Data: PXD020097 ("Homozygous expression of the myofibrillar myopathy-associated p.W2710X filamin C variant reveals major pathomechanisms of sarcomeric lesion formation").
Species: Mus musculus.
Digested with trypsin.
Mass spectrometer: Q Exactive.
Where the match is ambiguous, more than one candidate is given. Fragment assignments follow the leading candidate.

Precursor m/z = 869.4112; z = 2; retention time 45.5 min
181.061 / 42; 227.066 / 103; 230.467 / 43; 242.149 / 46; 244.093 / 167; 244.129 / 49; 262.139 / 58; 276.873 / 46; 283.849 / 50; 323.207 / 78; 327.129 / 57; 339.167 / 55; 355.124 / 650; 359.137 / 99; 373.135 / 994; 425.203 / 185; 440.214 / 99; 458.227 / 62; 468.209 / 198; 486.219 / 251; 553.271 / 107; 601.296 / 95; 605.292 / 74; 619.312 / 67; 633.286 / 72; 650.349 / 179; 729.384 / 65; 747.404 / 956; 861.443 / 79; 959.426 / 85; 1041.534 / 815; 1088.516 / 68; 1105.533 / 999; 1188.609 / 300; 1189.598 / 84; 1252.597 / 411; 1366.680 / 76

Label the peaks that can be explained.
262.139: y2 +DK
425.203: y3 +Y
650.349: y5 +PK
747.404: y6 +P
861.443: y7 +N
1105.533: y9 +PM[Oxidation]
553.271: y9++
1252.597: y10 +F
373.135: b3 +EDQ
486.219: b4 +I
633.286: b5 +F
244.129: y2-H2O
1041.534: y9-CH4SO
1088.516: y9-NH3
1188.609: y10-CH4SO
227.066: b2-H2O
355.124: b3-H2O
468.209: b4-H2O
458.227: a4
605.292: a5
242.149: QI internal
244.093: DQ internal
323.207: PPK internal
359.137: PM[Oxidation]N internal
601.296: PPKYD internal

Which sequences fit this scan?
{"EDQIFPM[Oxidation]NPPKYDK": "confident, 99%"}

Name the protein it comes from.
Myosin-2 (Myh2, G3UW82), residues 74 to 87.